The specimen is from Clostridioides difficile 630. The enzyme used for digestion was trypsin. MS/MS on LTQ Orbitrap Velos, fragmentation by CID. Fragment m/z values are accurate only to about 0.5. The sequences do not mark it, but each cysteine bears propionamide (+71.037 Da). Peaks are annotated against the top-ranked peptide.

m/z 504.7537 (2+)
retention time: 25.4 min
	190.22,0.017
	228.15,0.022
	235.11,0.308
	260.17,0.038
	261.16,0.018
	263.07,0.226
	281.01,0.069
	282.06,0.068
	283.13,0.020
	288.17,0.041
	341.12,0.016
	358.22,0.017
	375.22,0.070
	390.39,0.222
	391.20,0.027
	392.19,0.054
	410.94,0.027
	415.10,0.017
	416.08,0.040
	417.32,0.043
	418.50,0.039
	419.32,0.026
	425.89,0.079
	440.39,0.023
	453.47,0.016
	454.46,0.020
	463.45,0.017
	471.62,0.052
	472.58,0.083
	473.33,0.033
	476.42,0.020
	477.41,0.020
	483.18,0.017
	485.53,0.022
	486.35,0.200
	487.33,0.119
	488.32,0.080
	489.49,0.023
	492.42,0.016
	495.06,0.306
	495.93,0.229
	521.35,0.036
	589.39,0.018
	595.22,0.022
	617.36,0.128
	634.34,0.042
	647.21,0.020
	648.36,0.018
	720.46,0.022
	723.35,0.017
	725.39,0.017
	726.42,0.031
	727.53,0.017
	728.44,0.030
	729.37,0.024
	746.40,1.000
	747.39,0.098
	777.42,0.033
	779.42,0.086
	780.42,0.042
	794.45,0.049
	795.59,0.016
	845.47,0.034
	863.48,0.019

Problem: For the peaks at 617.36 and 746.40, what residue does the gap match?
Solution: The observed gap, 129.04, agrees with the residue mass of glutamate (E), 129.04.

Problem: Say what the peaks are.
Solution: {"y_3 +NNK": 375.22, "y_5 +EL": 617.36, "y_6 +E": 746.40, "b_2 +YV": 263.07, "b_3 +E": 392.19, "b_4 +E": 521.35, "b_5 +L": 634.34, "y_6-H2O": 728.44, "a_2": 235.11, "y_6 13C": 747.39}

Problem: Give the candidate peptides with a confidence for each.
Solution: YVEELNNK (almost certain)

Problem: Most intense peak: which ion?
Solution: The annotation at m/z 746.40 is y_6, which stands for the last 6 residues (EELNNK), charge 1+.